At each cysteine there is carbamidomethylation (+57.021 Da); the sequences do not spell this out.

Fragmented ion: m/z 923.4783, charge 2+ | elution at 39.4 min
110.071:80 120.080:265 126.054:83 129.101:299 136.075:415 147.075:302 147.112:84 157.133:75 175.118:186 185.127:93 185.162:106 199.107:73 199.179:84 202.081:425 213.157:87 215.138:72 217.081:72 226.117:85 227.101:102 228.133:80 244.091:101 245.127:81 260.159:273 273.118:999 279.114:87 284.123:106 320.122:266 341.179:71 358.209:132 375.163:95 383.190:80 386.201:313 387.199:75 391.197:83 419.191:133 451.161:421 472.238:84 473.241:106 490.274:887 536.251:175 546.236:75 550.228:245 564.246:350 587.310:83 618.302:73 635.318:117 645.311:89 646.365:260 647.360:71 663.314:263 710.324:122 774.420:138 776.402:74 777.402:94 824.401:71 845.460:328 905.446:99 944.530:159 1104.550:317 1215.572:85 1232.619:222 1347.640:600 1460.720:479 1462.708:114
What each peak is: y1+ +R (175.12) | y4+ +PFA (490.27) | y6+ +GV (646.37) | y7+ +Q (774.42) | y8+ +A (845.46) | y9+ +V (944.53) | y10+ +C (1104.55) | y11+ +Q (1232.62) | y12+ +D (1347.64) | y13+ +I (1460.72) | b2+ +SN (202.08) | b3+ +A (273.12) | b4+ +I (386.20) | int. AI-CO (157.13) | int. AI (185.13) | int. DQ (244.09) | int. PF (245.13) | immonium F (120.08)
Interpretation: SNAIIDQCVAQGVPFAR
Conf.: 90%
Modified residues: only the fixed ones; Precursor mass error: +11.8 ppm; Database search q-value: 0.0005; Neutral mass: 1844.942 Da; Specificity: one end was not made by the enzyme

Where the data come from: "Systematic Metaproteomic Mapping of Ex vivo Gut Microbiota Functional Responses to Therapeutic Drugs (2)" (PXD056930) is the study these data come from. Experimental condition: organism: human gut metagenome; material: feces (ex vivo cultured gut microbiota). Peptides were produced with trypsin as the protease. The spectra come from Orbitrap Exploris 480, and fragmentation was by HCD.